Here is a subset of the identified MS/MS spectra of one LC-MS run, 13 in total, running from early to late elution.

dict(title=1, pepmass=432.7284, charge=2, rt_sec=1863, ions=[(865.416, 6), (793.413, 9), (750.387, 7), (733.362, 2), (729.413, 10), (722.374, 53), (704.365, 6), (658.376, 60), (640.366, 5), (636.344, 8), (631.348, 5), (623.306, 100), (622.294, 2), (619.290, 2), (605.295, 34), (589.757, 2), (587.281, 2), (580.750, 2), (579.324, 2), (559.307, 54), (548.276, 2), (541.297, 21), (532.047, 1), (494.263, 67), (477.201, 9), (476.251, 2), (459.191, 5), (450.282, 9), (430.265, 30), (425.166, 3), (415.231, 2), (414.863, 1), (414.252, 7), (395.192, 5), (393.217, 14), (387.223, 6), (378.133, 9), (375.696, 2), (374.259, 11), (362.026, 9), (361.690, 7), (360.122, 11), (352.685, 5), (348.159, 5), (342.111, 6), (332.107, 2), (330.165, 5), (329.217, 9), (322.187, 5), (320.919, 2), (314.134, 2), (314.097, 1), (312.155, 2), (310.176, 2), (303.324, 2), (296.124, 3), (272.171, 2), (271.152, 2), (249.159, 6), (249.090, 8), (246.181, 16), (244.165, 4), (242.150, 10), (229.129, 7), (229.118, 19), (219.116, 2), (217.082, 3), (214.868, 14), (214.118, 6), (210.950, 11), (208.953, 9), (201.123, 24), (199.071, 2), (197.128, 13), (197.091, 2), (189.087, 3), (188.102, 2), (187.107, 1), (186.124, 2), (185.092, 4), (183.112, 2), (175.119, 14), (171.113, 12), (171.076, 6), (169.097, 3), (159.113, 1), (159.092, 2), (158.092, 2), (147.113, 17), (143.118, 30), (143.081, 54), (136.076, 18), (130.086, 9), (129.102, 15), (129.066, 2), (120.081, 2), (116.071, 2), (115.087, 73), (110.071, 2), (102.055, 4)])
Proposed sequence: AAVETM(+15.99)VK
P(correct): 99%
Other contenders: -
Fragment ions: y1 (147.113) | y2 (246.181) | y3 (393.217) | y4 (494.263) | y5 (623.306) | y5++ (312.155) | y6 (722.374) | y6++ (361.690) | y7 (793.413) | b2 (143.081) | b3 (242.150) | y1-H2O (129.102) | y1-NH3 (130.086) | y3-CH4SO (329.217) | y4-CH4SO (430.265) | y4-H2O (476.251) | y5-CH4SO (559.307) | y5-H2O (605.295) | y6-CH4SO (658.376) | y6-H2O (704.365) | y6-H2O++ (352.685) | y7-CH4SO (729.413) | a2 (115.087) | int AV-CO (143.118) | int AV (171.113) | int VE-CO (201.123) | int VE (229.118) | int TM(+15.99) (249.090) | int VET (330.165) | int TM(+15.99)V (348.159) | int ETM(+15.99)-H2O (360.122) | int ETM(+15.99) (378.133) | int VETM(+15.99) (477.201) | imm. E (102.055)

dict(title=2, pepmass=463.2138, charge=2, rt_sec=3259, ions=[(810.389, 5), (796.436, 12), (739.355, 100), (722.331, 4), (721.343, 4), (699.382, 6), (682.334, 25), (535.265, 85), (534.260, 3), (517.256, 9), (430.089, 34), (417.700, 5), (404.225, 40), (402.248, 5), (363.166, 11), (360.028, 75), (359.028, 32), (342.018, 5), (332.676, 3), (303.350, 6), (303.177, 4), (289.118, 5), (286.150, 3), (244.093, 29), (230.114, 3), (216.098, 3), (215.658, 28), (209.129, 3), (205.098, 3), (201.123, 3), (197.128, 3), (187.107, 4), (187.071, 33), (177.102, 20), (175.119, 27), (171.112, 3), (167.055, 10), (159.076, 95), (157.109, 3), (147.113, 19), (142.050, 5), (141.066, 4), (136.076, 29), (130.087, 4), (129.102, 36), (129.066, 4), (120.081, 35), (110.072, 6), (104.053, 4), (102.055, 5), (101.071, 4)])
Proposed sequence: DAGFMTQR
P(correct): 99%
Other contenders: -
Fragment ions: y1 (175.119) | y2 (303.177) | y3 (404.225) | y4 (535.265) | y5 (682.334) | y6 (739.355) | y7 (810.389) | b2 (187.071) | b3 (244.093) | y1-H2O (157.109) | y2-NH3 (286.150) | y4-H2O (517.256) | y6-H2O (721.343) | y6-NH3 (722.331) | a2 (159.076) | a3 (216.098) | int AG (129.066) | int GF-CO (177.102) | int GF (205.098) | int TQ (230.114) | imm. Q (101.071) | imm. M (104.053) | imm. F (120.081)

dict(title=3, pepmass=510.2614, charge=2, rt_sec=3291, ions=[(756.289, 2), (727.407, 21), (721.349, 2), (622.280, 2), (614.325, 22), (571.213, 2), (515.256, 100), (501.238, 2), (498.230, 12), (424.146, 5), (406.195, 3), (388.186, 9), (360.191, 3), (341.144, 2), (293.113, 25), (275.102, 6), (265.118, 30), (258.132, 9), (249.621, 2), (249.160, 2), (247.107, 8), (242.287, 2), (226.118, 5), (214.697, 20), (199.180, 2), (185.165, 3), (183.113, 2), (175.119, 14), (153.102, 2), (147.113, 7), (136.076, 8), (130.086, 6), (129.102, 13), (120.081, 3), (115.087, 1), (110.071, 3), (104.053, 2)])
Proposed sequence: EYLVPQDR
P(correct): 98%
Other contenders: -
Fragment ions: y1 (175.119) | y4 (515.256) | y4++ (258.132) | y5 (614.325) | y6 (727.407) | b2 (293.113) | b3 (406.195) | y4-NH3 (498.230) | y4-NH3++ (249.621) | b2-H2O (275.102) | b3-H2O (388.186) | a2 (265.118) | int PQ (226.118) | int PQD (341.144) | imm. Y (136.076)

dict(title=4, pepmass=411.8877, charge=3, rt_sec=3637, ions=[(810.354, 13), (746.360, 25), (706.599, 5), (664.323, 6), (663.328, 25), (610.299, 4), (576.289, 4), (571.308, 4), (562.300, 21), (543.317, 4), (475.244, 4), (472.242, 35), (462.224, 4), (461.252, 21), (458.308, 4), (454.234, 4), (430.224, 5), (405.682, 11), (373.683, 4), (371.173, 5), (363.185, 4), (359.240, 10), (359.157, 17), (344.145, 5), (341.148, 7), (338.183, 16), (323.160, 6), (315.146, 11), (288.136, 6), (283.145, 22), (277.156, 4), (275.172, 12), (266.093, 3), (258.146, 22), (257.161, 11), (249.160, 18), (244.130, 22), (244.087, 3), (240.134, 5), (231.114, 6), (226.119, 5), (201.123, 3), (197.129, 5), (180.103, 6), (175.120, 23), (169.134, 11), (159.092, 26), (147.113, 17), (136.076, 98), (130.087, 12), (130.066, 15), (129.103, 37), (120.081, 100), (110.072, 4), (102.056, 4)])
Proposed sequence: KDDLVTTWQK
P(correct): 99%
Other contenders: -
Fragment ions: y1 (147.113) | y2 (275.172) | y3 (461.252) | y4 (562.300) | b2 (244.130) | b3 (359.157) | b4 (472.242) | b5 (571.308) | y1-H2O (129.103) | y1-NH3 (130.087) | y2-H2O (257.161) | y2-NH3 (258.146) | b2-H2O (226.119) | b3-H2O (341.148) | b4-H2O (454.234) | b5-H2O++ (277.156) | a5 (543.317) | int DDL (344.145) | imm. W (159.092)

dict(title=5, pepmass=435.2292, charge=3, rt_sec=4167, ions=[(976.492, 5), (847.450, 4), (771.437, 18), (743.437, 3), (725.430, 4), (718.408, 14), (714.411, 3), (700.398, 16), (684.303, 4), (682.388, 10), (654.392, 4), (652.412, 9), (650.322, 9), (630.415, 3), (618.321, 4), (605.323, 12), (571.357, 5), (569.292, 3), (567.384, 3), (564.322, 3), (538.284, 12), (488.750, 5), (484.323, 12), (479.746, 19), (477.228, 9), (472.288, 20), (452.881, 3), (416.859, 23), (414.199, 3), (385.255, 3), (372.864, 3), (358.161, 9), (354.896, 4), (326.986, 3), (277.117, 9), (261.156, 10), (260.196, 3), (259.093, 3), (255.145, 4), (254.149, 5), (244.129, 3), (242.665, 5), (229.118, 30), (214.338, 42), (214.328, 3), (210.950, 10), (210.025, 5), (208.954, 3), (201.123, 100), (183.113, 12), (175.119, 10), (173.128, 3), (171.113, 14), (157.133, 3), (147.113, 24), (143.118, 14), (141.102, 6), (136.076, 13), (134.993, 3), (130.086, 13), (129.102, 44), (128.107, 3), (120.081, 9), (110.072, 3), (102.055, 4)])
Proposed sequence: DLVEEIKSENK
P(correct): 99%
Other contenders: -
Fragment ions: y1 (147.113) | y2 (261.156) | y4 (477.228) | y5 (605.323) | y6 (718.408) | y7 (847.450) | y8 (976.492) | y8++ (488.750) | y9++ (538.284) | b2 (229.118) | y1-H2O (129.102) | y1-NH3 (130.086) | y2-NH3 (244.129) | y6-H2O (700.398) | y8-H2O++ (479.746) | a2 (201.123) | int EE (259.093) | int VEE (358.161) | imm. E (102.055)

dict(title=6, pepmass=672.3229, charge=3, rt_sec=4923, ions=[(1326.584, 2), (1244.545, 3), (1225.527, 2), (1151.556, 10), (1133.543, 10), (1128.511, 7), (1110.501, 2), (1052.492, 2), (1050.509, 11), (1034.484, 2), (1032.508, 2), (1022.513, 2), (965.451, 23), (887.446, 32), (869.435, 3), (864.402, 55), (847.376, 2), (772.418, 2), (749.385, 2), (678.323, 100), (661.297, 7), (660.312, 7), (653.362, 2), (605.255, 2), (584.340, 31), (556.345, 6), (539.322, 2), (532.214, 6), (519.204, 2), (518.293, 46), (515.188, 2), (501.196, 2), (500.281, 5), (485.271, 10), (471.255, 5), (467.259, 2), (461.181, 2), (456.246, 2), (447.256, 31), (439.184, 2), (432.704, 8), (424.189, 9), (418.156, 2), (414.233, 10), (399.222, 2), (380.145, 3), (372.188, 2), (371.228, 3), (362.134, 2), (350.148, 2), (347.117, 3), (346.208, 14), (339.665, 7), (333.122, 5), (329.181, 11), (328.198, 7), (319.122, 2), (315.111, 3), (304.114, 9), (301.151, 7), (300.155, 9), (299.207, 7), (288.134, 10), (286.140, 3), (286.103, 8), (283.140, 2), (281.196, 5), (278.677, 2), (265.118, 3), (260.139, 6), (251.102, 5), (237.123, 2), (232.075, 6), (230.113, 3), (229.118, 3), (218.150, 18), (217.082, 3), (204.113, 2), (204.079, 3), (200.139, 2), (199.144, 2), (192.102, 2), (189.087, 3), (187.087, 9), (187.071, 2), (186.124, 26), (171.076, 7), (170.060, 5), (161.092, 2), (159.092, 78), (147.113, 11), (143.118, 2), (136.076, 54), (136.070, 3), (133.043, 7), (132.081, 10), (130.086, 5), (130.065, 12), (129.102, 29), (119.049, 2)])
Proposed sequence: GKIDAVSTDYTWC(+57.02)ATQAK
P(correct): 99%
Other contenders: -
Fragment ions: y1 (147.113) | y2 (218.150) | y3 (346.208) | y4 (447.256) | y5 (518.293) | y6 (678.323) | y6++ (339.665) | y7 (864.402) | y7++ (432.704) | y8 (965.451) | y9 (1128.511) | b2 (186.124) | b3 (299.207) | b4 (414.233) | b5 (485.271) | b6 (584.340) | b8 (772.418) | b9 (887.446) | b10 (1050.509) | b11 (1151.556) | y1-H2O (129.102) | y1-NH3 (130.086) | y2-H2O (200.139) | y3-H2O (328.198) | y3-NH3 (329.181) | y5-H2O (500.281) | y6-H2O (660.312) | y6-NH3 (661.297) | y7-NH3 (847.376) | y7-NH3++ (424.189) | y9-H2O (1110.501) | y10-H2O (1225.527) | y11-H2O (1326.584) | b3-H2O (281.196) | b5-H2O (467.259) | b7-H2O (653.362) | b9-H2O (869.435) | b11-H2O (1133.543) | a6 (556.345) | a10 (1022.513) | int ST-CO (161.092) | int ST-H2O (171.076) | int DA (187.071) | int ST (189.087) | int C(+57.02)A-CO (204.079) | int TD (217.082) | int ID (229.118) | int TQ (230.113) | int C(+57.02)A (232.075) | int YT-CO (237.123) | int TW-CO (260.139) | int YT (265.118) | int ATQ-H2O (283.140) | int STD-H2O (286.103) | int DAV (286.140) | int TW (288.134) | int IDA (300.155) | int ATQ (301.151) | int STD (304.114) | int C(+57.02)AT-H2O (315.111) | int WC(+57.02)-CO (319.122) | int C(+57.02)AT (333.122) | int WC(+57.02) (347.117) | int TDY-H2O (362.134) | int ATQA (372.188) | int TDY (380.145) | int IDAV (399.222) | int WC(+57.02)A (418.156) | int C(+57.02)ATQ (461.181) | int TWC(+57.02)A (519.204) | imm. C(cam) (133.043) | imm. Y (136.076) | imm. W (159.092)

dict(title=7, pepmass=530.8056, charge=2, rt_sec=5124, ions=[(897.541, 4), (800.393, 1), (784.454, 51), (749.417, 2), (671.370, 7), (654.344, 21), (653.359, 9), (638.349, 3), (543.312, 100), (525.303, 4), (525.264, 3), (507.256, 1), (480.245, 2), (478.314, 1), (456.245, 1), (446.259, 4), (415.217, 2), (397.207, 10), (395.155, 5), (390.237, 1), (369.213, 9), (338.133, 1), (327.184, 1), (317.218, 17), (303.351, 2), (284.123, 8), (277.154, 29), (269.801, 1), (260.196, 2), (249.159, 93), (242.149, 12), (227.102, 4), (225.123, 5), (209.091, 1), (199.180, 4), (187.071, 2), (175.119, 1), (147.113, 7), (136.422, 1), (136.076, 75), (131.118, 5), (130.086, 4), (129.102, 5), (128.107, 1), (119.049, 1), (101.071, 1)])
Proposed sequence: YIIQPEGLK
P(correct): 99%
Other contenders: -
Fragment ions: y1 (147.113) | y2 (260.196) | y3 (317.218) | y4 (446.259) | y5 (543.312) | y6 (671.370) | y7 (784.454) | y8 (897.541) | b2 (277.154) | b3 (390.237) | y1-H2O (129.102) | y1-NH3 (130.086) | y5-H2O (525.303) | y6-H2O (653.359) | y6-NH3 (654.344) | y6-H2O++ (327.184) | a2 (249.159) | int EG (187.071) | int PE-H2O (209.091) | int PE (227.102) | int IQ (242.149) | int PEG (284.123) | int PEGL (397.207) | imm. Q (101.071) | imm. Y (136.076)

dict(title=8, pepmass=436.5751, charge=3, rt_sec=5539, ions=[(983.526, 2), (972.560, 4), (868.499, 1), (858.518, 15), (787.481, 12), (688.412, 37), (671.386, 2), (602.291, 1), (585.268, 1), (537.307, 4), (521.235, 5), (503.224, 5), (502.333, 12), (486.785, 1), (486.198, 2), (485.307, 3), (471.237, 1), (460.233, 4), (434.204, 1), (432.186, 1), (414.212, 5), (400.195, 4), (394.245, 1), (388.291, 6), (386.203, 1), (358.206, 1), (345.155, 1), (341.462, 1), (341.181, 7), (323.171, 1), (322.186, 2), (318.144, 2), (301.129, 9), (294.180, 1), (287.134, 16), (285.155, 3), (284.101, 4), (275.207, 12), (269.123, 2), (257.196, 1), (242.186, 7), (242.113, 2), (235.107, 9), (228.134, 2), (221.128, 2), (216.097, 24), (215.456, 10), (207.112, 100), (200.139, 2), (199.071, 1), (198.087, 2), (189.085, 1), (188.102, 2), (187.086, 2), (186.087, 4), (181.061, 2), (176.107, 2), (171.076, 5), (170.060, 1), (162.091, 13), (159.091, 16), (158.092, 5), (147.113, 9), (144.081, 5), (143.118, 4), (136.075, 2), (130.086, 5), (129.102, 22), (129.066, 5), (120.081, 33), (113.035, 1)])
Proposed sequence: SFTNAVWNLKK
P(correct): 99%
Other contenders: -
Fragment ions: y1 (147.113) | y2 (275.207) | y3 (388.291) | y4 (502.333) | y5 (688.412) | y6 (787.481) | y6++ (394.245) | y7 (858.518) | y8 (972.560) | y8++ (486.785) | y9++ (537.307) | b2 (235.107) | b5 (521.235) | y1-H2O (129.102) | y1-NH3 (130.086) | y2-H2O (257.196) | y4-NH3 (485.307) | y5-NH3 (671.386) | b3-H2O (318.144) | b4-H2O (432.186) | b5-H2O (503.224) | b6-H2O (602.291) | a2 (207.112) | int NA-CO (158.092) | int NA (186.087) | int TN-CO (188.102) | int TN-H2O (198.087) | int NL-CO (200.139) | int TN (216.097) | int NL (228.134) | int LK (242.186) | int TNA-H2O (269.123) | int NAV (285.155) | int TNA (287.134) | int WN (301.129) | int TNAV (386.203) | int VWN (400.195) | int WNL (414.212) | int FTNA (434.204) | int NAVW (471.237) | imm. F (120.081) | imm. W (159.091)

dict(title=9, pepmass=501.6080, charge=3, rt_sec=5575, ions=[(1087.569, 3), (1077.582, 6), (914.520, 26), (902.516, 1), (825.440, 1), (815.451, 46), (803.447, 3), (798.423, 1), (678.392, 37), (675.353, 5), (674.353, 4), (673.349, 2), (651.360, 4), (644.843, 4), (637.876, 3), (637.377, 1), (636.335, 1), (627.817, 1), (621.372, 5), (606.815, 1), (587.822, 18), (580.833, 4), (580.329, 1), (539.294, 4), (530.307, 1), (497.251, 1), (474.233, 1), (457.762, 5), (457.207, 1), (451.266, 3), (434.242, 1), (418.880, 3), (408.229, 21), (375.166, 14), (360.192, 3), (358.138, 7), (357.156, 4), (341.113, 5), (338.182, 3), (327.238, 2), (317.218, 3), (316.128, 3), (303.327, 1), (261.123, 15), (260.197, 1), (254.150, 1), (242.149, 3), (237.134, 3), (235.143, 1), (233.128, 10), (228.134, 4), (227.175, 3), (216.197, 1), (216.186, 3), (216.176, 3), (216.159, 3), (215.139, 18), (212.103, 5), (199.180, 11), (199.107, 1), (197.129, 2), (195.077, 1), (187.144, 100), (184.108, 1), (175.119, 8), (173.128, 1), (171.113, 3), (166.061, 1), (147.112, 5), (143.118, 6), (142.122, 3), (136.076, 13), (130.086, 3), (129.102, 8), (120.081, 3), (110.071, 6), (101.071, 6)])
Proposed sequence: TLNPYVHGGILYR
P(correct): 99%
Other contenders: -
Fragment ions: y1 (175.119) | y2 (338.182) | y3 (451.266) | y5 (621.372) | y6 (678.392) | y7 (815.451) | y7++ (408.229) | y8 (914.520) | y8++ (457.762) | y9 (1077.582) | y9++ (539.294) | y10++ (587.822) | y11++ (644.843) | b2 (215.139) | y3-NH3 (434.242) | y7-NH3 (798.423) | y11-NH3++ (636.335) | b2-H2O (197.129) | a2 (187.144) | int GI-CO (143.118) | int GI (171.113) | int NP-CO (184.108) | int IL-CO (199.180) | int NP (212.103) | int IL (227.175) | int LN (228.134) | int PY-CO (233.128) | int VH (237.134) | int PY (261.123) | int PYV (360.192) | int NPY (375.166) | int NPYV (474.233) | int PYVH (497.251) | imm. H (110.071) | imm. Y (136.076)

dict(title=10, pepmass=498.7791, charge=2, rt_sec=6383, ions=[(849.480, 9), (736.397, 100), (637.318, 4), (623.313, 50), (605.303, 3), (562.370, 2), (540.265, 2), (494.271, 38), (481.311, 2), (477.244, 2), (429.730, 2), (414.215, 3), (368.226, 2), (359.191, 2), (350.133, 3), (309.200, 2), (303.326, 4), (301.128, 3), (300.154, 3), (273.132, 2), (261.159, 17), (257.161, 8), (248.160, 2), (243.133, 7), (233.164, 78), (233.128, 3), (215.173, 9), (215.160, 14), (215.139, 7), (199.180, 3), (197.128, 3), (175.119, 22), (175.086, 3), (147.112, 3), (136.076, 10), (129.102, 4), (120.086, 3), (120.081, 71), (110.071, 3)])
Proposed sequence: FIIEGYVR
P(correct): 99%
Other contenders: -
Fragment ions: y1 (175.119) | y4 (494.271) | y5 (623.313) | y6 (736.397) | y7 (849.480) | b2 (261.159) | y2-NH3 (257.161) | y4-NH3 (477.244) | y5-H2O (605.303) | a2 (233.164) | int IE-CO (215.139) | int IE (243.133) | int IEG (300.154) | int EGY (350.133) | imm. F (120.081) | imm. Y (136.076)

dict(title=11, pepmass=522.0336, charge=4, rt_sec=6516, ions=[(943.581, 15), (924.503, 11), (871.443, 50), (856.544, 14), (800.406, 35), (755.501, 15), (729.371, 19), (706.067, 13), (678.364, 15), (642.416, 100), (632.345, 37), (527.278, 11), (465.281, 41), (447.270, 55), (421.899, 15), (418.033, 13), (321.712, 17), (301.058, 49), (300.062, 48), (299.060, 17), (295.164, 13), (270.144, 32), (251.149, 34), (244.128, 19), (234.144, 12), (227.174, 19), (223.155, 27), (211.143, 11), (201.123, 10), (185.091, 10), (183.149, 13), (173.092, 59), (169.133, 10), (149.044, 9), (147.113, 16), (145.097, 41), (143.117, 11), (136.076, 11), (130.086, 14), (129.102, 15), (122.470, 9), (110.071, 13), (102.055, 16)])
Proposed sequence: HIITIEDPIEFVHEHKK
P(correct): 90%
Other contenders: -
Fragment ions: y1 (147.113) | y5 (678.364) | y7 (924.503) | y8++ (527.278) | y10++ (632.345) | y10+++ (421.899) | b2 (251.149) | b4 (465.281) | y1-H2O (129.102) | y1-NH3 (130.086) | b4-H2O (447.270) | a2 (223.155) | imm. E (102.055) | imm. H (110.071)

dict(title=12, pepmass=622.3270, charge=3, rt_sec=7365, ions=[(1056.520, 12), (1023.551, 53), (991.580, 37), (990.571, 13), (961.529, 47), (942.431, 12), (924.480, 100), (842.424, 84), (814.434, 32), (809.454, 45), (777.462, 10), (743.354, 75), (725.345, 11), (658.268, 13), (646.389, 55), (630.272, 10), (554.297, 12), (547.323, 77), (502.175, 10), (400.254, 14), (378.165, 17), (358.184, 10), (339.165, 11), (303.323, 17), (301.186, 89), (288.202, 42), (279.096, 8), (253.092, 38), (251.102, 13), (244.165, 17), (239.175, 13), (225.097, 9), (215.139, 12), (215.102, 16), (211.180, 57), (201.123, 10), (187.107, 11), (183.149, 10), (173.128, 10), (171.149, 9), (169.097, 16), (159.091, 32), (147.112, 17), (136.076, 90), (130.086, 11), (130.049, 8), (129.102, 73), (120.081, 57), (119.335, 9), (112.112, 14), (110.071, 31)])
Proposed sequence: IKEGDEAVVDYVFVGPK
P(correct): 99%
Other contenders: -
Fragment ions: y1 (147.112) | y2 (244.165) | y3 (301.186) | y4 (400.254) | y5 (547.323) | y6 (646.389) | y7 (809.454) | y8 (924.480) | y9 (1023.551) | b7 (743.354) | b8 (842.424) | b10 (1056.520) | y1-H2O (129.102) | y1-NH3 (130.086) | b7-H2O (725.345) | a8 (814.434) | int VD-CO (187.107) | int VD (215.102) | int DY-CO (251.102) | int DY (279.096) | int VDY (378.165) | imm. F (120.081) | imm. Y (136.076)

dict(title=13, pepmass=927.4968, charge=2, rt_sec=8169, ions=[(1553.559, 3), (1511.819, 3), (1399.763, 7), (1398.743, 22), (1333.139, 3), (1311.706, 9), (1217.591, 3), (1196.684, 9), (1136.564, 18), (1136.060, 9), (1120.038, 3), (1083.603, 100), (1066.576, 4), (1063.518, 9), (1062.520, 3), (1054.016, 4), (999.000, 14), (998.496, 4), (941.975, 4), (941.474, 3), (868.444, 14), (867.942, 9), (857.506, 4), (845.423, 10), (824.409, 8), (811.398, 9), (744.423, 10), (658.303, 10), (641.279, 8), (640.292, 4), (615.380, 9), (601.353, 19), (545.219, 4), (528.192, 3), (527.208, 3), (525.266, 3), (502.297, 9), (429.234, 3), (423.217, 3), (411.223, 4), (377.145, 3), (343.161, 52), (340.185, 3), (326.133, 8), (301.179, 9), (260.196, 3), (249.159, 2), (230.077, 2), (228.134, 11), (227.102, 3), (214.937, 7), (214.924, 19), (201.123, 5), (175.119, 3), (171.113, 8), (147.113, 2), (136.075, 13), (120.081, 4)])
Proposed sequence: INDLSDLPEIELNQIK
P(correct): 99%
Other contenders: -
Fragment ions: y1 (147.113) | y2 (260.196) | y4 (502.297) | y5 (615.380) | y6 (744.423) | y7 (857.506) | y9 (1083.603) | y10 (1196.684) | y11 (1311.706) | y12 (1398.743) | y13 (1511.819) | b2 (228.134) | b3 (343.161) | b6 (658.303) | b8 (868.444) | y9-NH3 (1066.576) | b3-NH3 (326.133) | b5-H2O (525.266) | b6-H2O (640.292) | b6-NH3 (641.279) | int LS (201.123) | int PE (227.102) | int ND (230.077) | int LPE (340.185) | int LSDL (429.234)

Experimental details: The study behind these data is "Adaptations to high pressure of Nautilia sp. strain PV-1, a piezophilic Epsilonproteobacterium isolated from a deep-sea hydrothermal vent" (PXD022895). Species sampled: Nautilia sp. PV-1. The sample: strain: PV-1; material: cells; genome: NZ_CP026530. Digestion of the proteins employed trypsin. The measurements were made on Q Exactive HF.